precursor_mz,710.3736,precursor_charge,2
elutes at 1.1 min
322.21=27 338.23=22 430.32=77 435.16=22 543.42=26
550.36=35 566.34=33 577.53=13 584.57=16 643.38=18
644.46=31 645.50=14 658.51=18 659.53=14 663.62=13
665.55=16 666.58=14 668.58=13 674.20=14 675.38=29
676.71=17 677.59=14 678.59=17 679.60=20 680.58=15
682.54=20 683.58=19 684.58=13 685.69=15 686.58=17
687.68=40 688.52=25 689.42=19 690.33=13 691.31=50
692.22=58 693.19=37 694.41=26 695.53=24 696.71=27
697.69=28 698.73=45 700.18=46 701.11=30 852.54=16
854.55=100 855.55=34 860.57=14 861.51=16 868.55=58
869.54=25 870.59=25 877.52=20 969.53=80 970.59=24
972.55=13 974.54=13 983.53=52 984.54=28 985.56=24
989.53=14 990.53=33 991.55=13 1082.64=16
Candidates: unidentified
Precursor neutral mass: 1418.733 Da

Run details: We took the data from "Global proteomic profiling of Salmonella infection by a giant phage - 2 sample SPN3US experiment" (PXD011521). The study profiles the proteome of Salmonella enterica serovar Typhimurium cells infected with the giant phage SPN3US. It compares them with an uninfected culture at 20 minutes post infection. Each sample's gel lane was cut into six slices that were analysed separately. Peptides were produced with trypsin as the protease. Acquired on LTQ Orbitrap Velos. The fragment scans are low resolution (about ±0.5 m/z).